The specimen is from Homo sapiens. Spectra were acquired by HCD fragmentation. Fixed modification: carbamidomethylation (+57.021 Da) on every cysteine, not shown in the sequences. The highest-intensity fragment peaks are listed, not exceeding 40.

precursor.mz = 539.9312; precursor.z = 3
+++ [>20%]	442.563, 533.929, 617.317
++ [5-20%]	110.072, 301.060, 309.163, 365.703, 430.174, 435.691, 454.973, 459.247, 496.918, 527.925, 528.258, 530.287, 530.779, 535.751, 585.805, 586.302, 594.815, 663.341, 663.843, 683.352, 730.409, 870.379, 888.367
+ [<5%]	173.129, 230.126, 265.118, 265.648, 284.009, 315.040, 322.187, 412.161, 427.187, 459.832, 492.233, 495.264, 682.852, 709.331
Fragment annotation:
* 110.072 = immonium H
* 230.126 = y3 2+
* 265.118 = a2
* 265.648 = y4 2+
* 309.163 = y5 2+
* 322.187 = y2
* 365.703 = y6 2+
* 412.161 = b3-H2O
* 430.174 = b3
* 435.691 = b8-H2O 2+
* 442.563 = y12 3+
* 459.247 = y3
* 492.233 = b9-H2O 2+
* 495.264 = y9 2+
* 496.918 = y13 3+
* 530.287 = y4
* 530.779 = y10 2+
* 533.929 = precursor-H2O 3+
* 535.751 = b10-H2O 2+
* 585.805 = y11-H2O 2+
* 586.302 = y11-NH3 2+
* 594.815 = y11 2+
* 617.317 = y5
* 663.341 = y12 2+
* 663.843 = y12 2+ isotope
* 730.409 = y6
* 870.379 = b8-H2O
* 888.367 = b8
What it could be:
1. EYHQATGTLSAHFR [confident]
Modifications: none; Calculated monoisotopic mass: 1616.7696 Da; Precursor error: +1.4 ppm; Matched intensity: 83%; Bond coverage: 10 of 13